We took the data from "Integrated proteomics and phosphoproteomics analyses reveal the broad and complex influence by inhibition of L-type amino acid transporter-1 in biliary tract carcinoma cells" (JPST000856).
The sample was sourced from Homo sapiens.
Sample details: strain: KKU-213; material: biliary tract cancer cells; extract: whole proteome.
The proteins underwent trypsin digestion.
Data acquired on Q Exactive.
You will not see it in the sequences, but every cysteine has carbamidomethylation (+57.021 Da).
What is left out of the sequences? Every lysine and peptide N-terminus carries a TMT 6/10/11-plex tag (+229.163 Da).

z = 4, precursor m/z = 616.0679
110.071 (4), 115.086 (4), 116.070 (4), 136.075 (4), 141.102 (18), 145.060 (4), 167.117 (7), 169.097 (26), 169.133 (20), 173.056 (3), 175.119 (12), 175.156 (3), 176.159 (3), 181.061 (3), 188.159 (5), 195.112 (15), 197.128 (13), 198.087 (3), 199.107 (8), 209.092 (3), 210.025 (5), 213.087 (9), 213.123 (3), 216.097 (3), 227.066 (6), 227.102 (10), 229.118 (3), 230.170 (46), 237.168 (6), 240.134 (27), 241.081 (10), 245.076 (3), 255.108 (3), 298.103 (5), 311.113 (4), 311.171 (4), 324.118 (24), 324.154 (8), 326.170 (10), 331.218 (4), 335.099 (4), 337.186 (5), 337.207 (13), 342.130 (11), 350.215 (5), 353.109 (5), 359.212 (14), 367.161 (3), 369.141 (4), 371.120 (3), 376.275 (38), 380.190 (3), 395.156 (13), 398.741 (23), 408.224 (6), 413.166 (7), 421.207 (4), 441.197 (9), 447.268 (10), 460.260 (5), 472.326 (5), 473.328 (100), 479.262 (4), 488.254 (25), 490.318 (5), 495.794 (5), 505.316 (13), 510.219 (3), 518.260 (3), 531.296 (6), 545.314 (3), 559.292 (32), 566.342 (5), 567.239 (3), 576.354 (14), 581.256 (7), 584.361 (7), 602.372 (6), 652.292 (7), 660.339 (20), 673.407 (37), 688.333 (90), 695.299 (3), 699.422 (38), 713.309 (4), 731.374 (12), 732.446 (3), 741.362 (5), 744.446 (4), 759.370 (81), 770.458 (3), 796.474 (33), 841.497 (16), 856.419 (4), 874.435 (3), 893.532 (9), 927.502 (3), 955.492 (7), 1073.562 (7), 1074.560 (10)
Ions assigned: y1 at 376.275, y2 at 473.328, y2²⁺ at 237.168, y3 at 602.372, y4 at 699.422, y4²⁺ at 350.215, y5 at 796.474, y5²⁺ at 398.741, y6 at 893.532, y6²⁺ at 447.268, y7²⁺ at 495.794, b1 at 359.212, b2 at 488.254, b3 at 559.292, b4 at 688.333, b5 at 759.370, b6 at 856.419, b7 at 955.492, y3-H2O at 584.361, b5-H2O at 741.362, a1 at 331.218, a2 at 460.260, a3 at 531.296, a4 at 660.339, a5 at 731.374, a7 at 927.502, internal AP-CO at 141.102, internal GS at 145.060, internal PP-CO at 167.117, internal AP at 169.097, internal PV-CO at 169.133, internal DG at 173.056, internal PP at 195.112, internal PV at 197.128, internal SQ-H2O at 198.087, internal PE-CO at 199.107, internal PE-H2O at 209.092, internal SQ at 216.097, internal ED-H2O at 227.066, internal PE at 227.102, internal VE at 229.118, internal ED at 245.076, internal PPE at 324.154, internal PVE at 326.170, internal PPPE at 421.207, internal PVED at 441.197, internal PPPPE at 518.260, intact tag at 230.170
Hits:
1. EEAEAPVEDGSQPPPPEPK (0.99)
Modified residues: only the fixed ones
Elemental formula: C102[13C]8H171N23[15N]2O38
Calculated monoisotopic mass: 2460.2426 Da
Mass error: -0.0 ppm
Backbone bonds with an ion: 14 of 18
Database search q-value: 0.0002
Organism: Homo sapiens
Observed mass: 2460.242 Da